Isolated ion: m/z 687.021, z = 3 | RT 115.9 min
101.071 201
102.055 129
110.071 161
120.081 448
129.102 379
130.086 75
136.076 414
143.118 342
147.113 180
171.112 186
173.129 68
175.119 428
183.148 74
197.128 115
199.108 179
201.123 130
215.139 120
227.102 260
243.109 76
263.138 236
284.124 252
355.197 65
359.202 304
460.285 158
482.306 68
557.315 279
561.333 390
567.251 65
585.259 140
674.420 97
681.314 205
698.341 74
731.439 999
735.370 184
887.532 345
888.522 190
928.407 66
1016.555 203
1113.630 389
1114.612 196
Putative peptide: QNIDNLM(ox)TPEGVGLTTALR (confidence 99%)
Elemental formula: C86H147N25O31S | From protein: Protein virilizer homolog (VIRMA, Q69YN4) | Residues: 917-935 | Protein's organism: Homo sapiens
Identified fragments:
  731.439 y7
  175.119 y1
  561.333 y5
  1113.630 y11
  887.532 y9
  143.118 GL-CO internal
  557.315 y11 2+
  227.102 PE internal
  284.124 PEG internal
  681.314 b6-NH3
  1016.555 y10
  101.071 a1
  171.112 GL internal
  199.108 TP internal
  460.285 y4
  585.259 b5
  102.055 imm(E)
  215.139 LT internal
  197.128 LT-H2O internal
  674.420 y6
  243.109 b2
  698.341 b6
  928.407 b8-H2O
  567.251 b5-H2O

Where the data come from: Sample species: Homo sapiens. The sample: strain: primary erythroid progenitor (CFU-E) cells; material: whole cell lysate; clinical group: healthy donor; treatment: unstimulated, growth factor deprived; method: label-free LC-MS/MS, Q Exactive. Protease used: trypsin. Fragment ions were generated by HCD.